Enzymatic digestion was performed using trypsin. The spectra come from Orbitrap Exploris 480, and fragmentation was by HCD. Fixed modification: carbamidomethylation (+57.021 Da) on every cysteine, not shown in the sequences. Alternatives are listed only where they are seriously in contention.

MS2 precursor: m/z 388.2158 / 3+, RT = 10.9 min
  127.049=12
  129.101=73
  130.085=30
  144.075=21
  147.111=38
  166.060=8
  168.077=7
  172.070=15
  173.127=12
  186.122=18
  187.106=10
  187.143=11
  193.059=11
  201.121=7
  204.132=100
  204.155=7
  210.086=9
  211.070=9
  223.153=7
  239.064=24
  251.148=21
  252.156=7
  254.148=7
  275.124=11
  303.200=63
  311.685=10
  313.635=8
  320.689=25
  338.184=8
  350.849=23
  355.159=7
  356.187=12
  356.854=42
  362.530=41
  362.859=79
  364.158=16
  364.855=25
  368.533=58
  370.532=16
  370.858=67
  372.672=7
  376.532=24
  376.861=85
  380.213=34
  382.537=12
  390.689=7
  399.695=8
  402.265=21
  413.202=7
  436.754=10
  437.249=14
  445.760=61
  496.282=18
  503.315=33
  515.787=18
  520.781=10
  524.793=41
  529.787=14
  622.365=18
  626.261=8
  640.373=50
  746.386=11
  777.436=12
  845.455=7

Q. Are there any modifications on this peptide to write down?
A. None to report.

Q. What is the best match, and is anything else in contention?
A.
1. NGTLHHTVVGK	99%

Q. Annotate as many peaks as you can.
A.
129.101,y1-H2O
130.085,y1-NH3
144.075,a2
147.111,y1
172.070,b2
173.127,internal TV-CO
186.122,y2-H2O
187.106,y2-NH3
201.121,internal TV
204.132,y2
223.153,internal LH-CO
251.148,internal LH
275.124,internal HH
303.200,y3
311.685,y6-H2O²⁺
320.689,y6²⁺
372.672,b7-NH3²⁺
380.213,y7-H2O²⁺
382.537,p-NH3³⁺
402.265,y4
436.754,y8-H2O²⁺
437.249,y8-NH3²⁺
445.760,y8²⁺
496.282,y9²⁺
503.315,y5
515.787,y10-H2O²⁺
524.793,y10²⁺
622.365,y6-H2O
640.373,y6
777.436,y7